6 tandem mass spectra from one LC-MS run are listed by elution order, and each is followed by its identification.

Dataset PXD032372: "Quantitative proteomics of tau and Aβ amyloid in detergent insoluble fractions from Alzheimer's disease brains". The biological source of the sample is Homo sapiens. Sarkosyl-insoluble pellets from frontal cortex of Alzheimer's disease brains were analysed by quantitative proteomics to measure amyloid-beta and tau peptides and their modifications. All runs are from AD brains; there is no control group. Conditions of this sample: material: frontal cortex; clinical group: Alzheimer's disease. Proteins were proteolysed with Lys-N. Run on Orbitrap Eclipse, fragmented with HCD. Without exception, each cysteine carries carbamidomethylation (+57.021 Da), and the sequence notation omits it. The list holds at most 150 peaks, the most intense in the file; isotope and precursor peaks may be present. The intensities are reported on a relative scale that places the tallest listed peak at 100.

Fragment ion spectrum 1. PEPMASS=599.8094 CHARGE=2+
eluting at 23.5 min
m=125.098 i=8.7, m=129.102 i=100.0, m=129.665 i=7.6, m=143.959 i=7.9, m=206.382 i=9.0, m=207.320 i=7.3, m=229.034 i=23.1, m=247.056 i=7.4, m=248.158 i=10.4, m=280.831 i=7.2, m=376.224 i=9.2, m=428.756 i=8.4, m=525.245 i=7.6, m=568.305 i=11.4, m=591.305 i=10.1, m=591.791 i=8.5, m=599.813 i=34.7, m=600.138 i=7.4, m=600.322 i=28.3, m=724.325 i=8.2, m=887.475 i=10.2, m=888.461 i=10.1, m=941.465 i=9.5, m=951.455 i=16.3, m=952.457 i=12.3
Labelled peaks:
248.158: y2 +KT
941.465: y9
724.325: b6
951.455: b9 +VGA
952.457: b9 M+1
Best match: KEGVM(ox)YVGAKT (prob. 90%)
From protein: Gamma-synuclein (SNCG, O76070)
Precursor neutral mass: 1197.604 Da

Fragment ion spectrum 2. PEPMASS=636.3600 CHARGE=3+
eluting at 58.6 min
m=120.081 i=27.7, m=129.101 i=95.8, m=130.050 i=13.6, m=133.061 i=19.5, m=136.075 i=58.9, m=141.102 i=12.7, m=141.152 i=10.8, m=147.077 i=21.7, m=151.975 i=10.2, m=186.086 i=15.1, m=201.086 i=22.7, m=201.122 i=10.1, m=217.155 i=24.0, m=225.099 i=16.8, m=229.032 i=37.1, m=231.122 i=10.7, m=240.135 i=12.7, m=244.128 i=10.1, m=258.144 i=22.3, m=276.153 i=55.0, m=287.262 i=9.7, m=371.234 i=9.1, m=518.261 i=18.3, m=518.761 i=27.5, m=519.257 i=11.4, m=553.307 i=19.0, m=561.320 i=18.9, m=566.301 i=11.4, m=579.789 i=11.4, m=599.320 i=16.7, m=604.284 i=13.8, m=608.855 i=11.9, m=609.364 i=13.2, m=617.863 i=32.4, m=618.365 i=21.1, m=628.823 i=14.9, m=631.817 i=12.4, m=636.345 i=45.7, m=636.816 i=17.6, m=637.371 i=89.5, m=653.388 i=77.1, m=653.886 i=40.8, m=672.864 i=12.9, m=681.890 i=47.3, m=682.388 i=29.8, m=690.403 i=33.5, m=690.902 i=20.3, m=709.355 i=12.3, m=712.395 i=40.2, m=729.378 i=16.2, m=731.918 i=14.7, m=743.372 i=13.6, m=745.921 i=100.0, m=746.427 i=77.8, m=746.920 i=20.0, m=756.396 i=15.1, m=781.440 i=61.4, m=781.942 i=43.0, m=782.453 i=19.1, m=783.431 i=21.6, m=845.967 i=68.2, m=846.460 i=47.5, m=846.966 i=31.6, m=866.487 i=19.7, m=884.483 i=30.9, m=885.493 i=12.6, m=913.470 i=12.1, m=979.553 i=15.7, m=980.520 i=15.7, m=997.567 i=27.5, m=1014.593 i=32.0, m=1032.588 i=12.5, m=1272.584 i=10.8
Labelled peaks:
217.155: y2 +VV
129.101: b2 2+ +KK
561.320: b11 2+
617.863: b12 2+ +L
653.388: b13 2+ +A
681.890: b14 2+ +G
745.921: b15 2+ +Q
781.440: b16 2+ +A
845.967: b17 2+ +E
608.855: b12-H2O 2+
609.364: b12-NH3 2+
618.365: b12 2+ M+1
653.886: b13 2+ M+1
682.388: b14 2+ M+1
746.427: b15 2+ M+1
781.942: b16 2+ M+1
Best match: KKGNTALHIASLAGQAEVV (prob. 90%)
Precursor neutral mass: 1906.058 Da

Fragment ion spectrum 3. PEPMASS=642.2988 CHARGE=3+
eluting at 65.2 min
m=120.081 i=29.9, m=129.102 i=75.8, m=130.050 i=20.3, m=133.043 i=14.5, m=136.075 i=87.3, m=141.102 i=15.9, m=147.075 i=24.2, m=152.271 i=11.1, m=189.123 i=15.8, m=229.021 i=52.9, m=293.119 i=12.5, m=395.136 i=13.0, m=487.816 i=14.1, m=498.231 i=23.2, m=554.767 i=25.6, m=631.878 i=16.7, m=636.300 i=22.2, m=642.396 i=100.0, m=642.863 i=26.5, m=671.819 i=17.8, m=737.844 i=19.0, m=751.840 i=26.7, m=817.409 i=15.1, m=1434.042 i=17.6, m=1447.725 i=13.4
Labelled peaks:
189.123: y2 +IG
498.231: b9 2+
554.767: b10 2+ +L
636.300: b11 2+ +Y
671.819: b12 2+ +A
751.840: b13 2+ +C
395.136: int. YAC
133.043: immonium C(cam)
136.075: immonium Y
Best match: KDHADVSNQLYACYAIG (prob. 90%)
From protein: V-type proton ATPase subunit B, brain isoform (ATP6V1B2, P21281)
Precursor neutral mass: 1923.875 Da

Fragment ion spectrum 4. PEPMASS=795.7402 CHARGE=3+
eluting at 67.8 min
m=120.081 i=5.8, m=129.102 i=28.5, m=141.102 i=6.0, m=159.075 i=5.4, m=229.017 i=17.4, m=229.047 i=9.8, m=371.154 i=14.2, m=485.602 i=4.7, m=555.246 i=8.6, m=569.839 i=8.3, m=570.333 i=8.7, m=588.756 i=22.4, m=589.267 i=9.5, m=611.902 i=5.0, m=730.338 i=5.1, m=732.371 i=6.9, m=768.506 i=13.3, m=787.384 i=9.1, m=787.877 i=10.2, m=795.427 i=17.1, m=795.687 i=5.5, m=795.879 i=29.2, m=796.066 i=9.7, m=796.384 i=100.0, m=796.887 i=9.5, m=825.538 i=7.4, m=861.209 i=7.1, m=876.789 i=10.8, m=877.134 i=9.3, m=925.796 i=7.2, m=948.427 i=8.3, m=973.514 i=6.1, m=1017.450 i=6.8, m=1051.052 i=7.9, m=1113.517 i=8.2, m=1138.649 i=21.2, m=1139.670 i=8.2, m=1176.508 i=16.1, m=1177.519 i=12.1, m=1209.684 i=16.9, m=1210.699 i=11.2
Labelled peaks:
555.246: y5
948.427: y8 +FVM(ox)
1176.508: y10 +PM
588.756: y10 2+
768.506: b7
1138.649: b11
569.839: b11 2+
1209.684: b12 +A
1051.052: b20 2+
371.154: int. PSAD
120.081: immonium F
1177.519: y10 M+1
Best match: KRVIISAPSADAPMFVM(ox)GVNHE (prob. 85%)
From protein: Glyceraldehyde-3-phosphate dehydrogenase (GAPDH, P04406)
Precursor neutral mass: 2384.199 Da

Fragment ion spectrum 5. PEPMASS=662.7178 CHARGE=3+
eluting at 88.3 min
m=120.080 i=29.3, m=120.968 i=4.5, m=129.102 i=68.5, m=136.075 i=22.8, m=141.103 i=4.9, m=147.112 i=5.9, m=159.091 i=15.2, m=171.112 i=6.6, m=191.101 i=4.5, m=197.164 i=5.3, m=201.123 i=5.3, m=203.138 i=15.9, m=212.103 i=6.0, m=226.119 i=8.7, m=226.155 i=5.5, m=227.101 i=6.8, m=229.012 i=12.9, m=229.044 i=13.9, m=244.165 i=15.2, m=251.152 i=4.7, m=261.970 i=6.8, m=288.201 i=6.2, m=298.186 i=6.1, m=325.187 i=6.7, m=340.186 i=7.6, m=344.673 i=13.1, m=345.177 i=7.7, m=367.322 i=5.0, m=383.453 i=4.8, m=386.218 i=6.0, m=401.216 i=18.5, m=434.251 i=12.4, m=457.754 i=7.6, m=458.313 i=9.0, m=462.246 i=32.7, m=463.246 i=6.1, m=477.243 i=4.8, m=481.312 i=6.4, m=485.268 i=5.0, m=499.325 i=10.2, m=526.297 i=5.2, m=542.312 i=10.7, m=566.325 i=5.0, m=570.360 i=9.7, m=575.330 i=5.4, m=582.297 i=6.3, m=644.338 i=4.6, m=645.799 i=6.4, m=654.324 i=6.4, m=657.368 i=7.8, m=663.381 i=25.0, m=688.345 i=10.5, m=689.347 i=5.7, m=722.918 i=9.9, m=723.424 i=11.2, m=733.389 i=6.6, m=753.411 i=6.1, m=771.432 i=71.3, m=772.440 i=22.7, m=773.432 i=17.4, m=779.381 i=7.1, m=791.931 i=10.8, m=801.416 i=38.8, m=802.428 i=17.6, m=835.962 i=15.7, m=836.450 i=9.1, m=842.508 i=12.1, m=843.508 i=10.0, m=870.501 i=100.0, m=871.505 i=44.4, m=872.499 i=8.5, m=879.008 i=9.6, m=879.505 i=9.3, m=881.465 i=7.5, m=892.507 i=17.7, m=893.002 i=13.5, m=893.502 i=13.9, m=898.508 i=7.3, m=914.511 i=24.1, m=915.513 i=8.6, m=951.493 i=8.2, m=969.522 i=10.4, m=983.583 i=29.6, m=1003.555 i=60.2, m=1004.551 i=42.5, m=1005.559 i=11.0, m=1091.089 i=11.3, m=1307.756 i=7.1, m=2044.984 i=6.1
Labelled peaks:
203.138: y2 +LA
542.312: y5 +PEL
340.186: y6 2+ +H
1003.555: y9 +PNI
499.325: b5
570.360: b6 +A
771.432: b9 +SGG
386.218: b9 2+
870.501: b10 +V
983.583: b11 +L
1307.756: b14 +PNI
722.918: b15 2+ +H
835.962: b17 2+ +PE
892.507: b18 2+ +L
481.312: b5-H2O
753.411: b9-H2O
842.508: a10
325.187: int. LPN
462.246: int. PNIH
477.243: int. IHPE
463.246: int. PNIH M+1
723.424: b15 2+ M+1
772.440: b9 M+1
843.508: a10 M+1
871.505: b10 M+1
893.002: b18 2+ M+1
893.502: b18 2+ M+2
1004.551: y9 M+1
1005.559: y9 M+2
Best match: KGVTIASGGVLPNIHPELLA (prob. 90%)
From protein: Core histone macro-H2A.1 (MACROH2A1, O75367)
Precursor neutral mass: 1985.132 Da

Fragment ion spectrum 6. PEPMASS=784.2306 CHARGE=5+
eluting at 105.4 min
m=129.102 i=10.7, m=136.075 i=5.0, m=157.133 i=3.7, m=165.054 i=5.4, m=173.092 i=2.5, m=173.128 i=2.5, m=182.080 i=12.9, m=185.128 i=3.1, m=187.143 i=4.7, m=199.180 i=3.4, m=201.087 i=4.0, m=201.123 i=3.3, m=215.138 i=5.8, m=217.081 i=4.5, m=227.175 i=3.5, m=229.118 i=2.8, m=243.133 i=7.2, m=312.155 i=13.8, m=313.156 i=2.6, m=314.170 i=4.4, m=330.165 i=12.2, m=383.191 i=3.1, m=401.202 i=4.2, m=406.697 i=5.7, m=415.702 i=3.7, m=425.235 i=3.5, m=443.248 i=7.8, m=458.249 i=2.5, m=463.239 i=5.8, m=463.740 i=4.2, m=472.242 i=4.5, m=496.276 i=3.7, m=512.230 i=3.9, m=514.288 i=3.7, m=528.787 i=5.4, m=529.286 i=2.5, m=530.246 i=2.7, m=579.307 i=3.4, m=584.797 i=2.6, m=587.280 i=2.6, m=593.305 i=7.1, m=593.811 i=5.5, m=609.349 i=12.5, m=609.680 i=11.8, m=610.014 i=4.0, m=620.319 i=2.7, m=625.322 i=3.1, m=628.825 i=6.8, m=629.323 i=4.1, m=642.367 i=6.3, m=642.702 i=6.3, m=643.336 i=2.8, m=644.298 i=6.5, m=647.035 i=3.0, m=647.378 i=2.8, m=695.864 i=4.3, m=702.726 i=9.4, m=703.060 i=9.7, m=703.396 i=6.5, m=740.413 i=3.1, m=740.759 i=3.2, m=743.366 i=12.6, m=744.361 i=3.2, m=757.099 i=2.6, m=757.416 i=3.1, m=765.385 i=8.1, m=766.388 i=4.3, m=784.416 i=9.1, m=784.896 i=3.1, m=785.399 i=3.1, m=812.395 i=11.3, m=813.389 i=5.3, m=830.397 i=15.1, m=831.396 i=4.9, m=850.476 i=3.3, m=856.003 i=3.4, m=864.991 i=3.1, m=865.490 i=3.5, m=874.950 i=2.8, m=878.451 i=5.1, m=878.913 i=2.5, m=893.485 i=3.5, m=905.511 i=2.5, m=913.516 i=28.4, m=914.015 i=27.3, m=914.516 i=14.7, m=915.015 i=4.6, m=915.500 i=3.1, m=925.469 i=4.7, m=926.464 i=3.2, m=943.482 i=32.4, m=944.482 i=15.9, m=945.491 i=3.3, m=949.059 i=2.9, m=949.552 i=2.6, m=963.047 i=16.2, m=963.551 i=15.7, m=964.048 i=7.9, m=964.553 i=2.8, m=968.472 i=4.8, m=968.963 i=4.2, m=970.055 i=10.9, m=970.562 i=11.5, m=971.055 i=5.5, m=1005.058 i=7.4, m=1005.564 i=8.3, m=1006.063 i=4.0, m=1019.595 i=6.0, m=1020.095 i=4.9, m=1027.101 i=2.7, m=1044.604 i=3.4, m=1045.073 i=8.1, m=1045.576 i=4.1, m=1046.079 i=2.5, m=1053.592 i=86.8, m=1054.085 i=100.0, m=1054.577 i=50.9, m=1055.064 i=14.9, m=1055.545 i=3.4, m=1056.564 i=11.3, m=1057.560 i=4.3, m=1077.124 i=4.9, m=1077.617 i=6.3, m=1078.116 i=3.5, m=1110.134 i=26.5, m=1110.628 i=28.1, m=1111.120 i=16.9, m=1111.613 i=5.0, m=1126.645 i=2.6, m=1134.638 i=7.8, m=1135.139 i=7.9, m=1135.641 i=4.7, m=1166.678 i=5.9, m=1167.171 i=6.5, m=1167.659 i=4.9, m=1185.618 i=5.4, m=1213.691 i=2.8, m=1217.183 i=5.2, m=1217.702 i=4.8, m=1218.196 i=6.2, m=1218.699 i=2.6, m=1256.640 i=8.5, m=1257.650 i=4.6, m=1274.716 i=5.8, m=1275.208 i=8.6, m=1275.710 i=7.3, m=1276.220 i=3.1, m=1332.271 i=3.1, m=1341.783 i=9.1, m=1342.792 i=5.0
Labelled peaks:
182.080: y1 +Y
1213.691: y10
1341.783: y11 +K
1005.058: y17 2+
1053.592: y18 2+ +P
702.726: y18 3+
1110.134: y19 2+ +L
740.413: y19 3+
1166.678: y20 2+ +I
1217.183: y21 2+ +T
1274.716: y22 2+ +D
587.280: b6
644.298: b7 +G
743.366: b8 +V
830.397: b9 +S
415.702: b9 2+
943.482: b10 +L
472.242: b10 2+
1056.564: b11 +L
528.787: b11 2+
1185.618: b12 +E
593.305: b12 2+
1256.640: b13 +A
628.825: b13 2+
812.395: b9-H2O
406.697: b9-H2O 2+
925.469: b10-H2O
463.239: b10-H2O 2+
584.797: b12-NH3 2+
620.319: b13-NH3 2+
157.133: int. AL-CO
173.092: int. EA-CO
173.128: int. SL-CO
185.128: int. AL
187.143: int. TI-CO
199.180: int. LL-CO
201.087: int. EA
201.123: int. SL
215.138: int. TI
217.081: int. DT
227.175: int. LL
229.118: int. LD
243.133: int. LE
312.155: int. LDT-H2O
314.170: int. LEA
330.165: int. LDT
401.202: int. ALDT
443.248: int. SLLE
136.075: immonium Y
313.156: int. LDT-H2O M+1
463.740: b10-H2O 2+ M+1
529.286: b11 2+ M+1
593.811: b12 2+ M+1
629.323: b13 2+ M+1
703.060: y18 3+ M+1
703.396: y18 3+ M+2
831.396: b9 M+1
944.482: b10 M+1
945.491: b10 M+2
1005.564: y17 2+ M+1
1006.063: y17 2+ M+2
1054.085: y18 2+ M+1
1057.560: b11 M+1
1110.628: y19 2+ M+1
1111.120: y19 2+ M+2
1111.613: y19 2+ M+3
1167.171: y20 2+ M+1
1257.650: b13 M+1
1275.208: y22 2+ M+1
1275.710: y22 2+ M+2
1276.220: y22 2+ M+3
1342.792: y11 M+1
Best match: KEGNASGVSLLEALDTILPPTRPTDKPLRLPLQDVY (prob. 90%)
From protein: Elongation factor 1-alpha 2 (EEF1A2, Q05639)
Precursor neutral mass: 3916.117 Da